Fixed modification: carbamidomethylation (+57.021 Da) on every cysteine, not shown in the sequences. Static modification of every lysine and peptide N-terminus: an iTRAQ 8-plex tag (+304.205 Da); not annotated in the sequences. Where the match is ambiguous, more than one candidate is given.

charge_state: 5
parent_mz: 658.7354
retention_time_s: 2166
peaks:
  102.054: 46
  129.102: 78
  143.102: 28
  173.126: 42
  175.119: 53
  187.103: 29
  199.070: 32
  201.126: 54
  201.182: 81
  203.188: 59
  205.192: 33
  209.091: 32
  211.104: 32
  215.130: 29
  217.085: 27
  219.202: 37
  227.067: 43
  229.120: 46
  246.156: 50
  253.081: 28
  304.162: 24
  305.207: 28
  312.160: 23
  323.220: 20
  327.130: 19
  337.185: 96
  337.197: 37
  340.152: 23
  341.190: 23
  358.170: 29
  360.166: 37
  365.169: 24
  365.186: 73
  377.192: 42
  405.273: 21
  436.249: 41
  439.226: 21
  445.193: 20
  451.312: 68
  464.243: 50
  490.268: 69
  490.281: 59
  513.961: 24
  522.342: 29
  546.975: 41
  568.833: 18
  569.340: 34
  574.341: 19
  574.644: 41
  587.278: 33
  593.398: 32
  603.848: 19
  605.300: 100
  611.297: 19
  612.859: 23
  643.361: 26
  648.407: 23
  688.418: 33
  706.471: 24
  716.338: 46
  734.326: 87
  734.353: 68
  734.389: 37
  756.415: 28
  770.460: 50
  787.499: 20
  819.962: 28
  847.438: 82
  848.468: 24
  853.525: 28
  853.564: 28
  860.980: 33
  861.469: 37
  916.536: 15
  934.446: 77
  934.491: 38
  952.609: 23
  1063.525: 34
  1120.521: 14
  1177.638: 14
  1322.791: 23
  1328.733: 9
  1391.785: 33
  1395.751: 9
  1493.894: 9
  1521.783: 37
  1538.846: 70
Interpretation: KREDSVSEVTVEDSGESLEDLMAR
Assignment confidence: secure
Formula: C122[13C]14H229N37[15N]2O52S | Calculated mass: 3288.6605 Da | Share of listed intensity explained: 26% | Bond coverage: 13 of 23 | Observed mass: 3288.641 Da | Order not shown by the fragments: K1-D4, V6-E8, T10-S14, E16-S17
Marked peaks:
* 175.119 = y(1)
* 246.156 = y(2)
* 377.192 = y(3)
* 490.281 = y(4)
* 605.300 = y(5)
* 734.353 = y(6)
* 847.438 = y(7)
* 1063.525 = y(9)
* 1120.521 = y(10)
* 569.340 = b(4)++
* 612.859 = b(5)++
* 513.961 = b(8)+++
* 819.962 = b(9)++
* 546.975 = b(9)+++
* 360.166 = y(3)-NH3
* 716.338 = y(6)-H2O
* 603.848 = b(5)-H2O++
* 861.469 = b(10)-H2O++
* 445.193 = int. TVED
* 102.054 = immonium E

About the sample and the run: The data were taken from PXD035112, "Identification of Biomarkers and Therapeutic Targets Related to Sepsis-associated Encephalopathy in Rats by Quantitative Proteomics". The material is from Rattus norvegicus. The protein sample was treated with trypsin for digestion. Instrument for these spectra: TripleTOF 5600.